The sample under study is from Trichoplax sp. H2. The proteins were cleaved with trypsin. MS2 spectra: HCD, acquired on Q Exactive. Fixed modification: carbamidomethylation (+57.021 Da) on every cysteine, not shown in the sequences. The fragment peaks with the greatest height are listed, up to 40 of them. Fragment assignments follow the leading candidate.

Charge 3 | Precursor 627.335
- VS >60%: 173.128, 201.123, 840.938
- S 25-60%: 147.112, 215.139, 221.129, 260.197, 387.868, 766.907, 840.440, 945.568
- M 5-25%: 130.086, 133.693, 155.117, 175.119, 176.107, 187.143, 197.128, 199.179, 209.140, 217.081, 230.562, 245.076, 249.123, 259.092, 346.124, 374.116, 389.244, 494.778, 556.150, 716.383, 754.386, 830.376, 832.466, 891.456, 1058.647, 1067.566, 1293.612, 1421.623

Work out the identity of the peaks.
{"y1 +K": 147.112, "y2 +L": 260.197, "y8": 945.568, "y9 +I": 1058.647, "y12^2 +DEE": 716.383, "y13^2 +T": 766.907, "y14^2 +F": 840.440, "b2 +VT": 201.123, "y1-NH3": 130.086, "a2": 173.128, "internal-TD": 217.081, "internal-TF-CO": 221.129, "internal-DE": 245.076, "internal-TF": 249.123, "internal-EE": 259.092, "internal-TDE": 346.124, "internal-DEE": 374.116, "y14^2 M+1": 840.938}

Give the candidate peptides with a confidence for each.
{"VTFTDEEILEKSVELK": "very strong"}